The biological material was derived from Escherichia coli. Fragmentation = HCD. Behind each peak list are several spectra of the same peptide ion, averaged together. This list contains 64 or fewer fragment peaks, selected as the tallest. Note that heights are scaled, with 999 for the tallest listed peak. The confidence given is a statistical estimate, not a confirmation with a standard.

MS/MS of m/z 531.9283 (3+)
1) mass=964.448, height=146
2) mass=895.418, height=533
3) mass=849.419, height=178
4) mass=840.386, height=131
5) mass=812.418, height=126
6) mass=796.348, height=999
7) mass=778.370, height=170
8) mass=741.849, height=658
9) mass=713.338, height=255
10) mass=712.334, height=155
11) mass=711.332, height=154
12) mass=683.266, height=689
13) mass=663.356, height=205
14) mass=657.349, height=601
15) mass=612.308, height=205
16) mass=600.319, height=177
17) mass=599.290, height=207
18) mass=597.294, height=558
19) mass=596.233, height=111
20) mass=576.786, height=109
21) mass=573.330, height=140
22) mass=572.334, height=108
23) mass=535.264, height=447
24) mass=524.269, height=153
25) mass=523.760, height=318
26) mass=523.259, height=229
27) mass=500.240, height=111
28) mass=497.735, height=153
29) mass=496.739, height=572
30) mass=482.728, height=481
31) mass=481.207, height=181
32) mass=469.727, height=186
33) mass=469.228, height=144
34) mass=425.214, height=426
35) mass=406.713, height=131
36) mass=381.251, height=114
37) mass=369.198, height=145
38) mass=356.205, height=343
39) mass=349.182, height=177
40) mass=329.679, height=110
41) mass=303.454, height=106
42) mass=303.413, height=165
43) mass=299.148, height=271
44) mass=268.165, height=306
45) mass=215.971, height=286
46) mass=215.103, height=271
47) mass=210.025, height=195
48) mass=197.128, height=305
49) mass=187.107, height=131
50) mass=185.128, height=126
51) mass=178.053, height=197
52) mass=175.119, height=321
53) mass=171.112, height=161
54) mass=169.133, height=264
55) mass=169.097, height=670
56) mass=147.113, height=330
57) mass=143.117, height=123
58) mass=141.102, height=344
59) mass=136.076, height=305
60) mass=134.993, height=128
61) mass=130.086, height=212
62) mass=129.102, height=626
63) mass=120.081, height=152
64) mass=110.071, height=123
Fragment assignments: y1 = 175.12 | y3 = 369.20 | y4 = 500.24 | y5 = 597.29 | y5^2 = 299.15 | y6 = 712.33 | y8 = 840.39 | y9^2 = 469.23 | y10^2 = 497.74 | b4 = 356.21 | b6 = 600.32 | b7 = 657.35 | a6 = 572.33 | Imm-H = 110.07 | Imm-F = 120.08
Peptide matches:
1) RAGAPFGPGAN(+0.98)PMHGR | near certain
Theoretical neutral mass: 1592.7630 Da; Cleavages seen: 9 of 15; Protein: Formate acetyltransferase 1 (pflB, P09373); Protein positions: 625-640; Species: Escherichia coli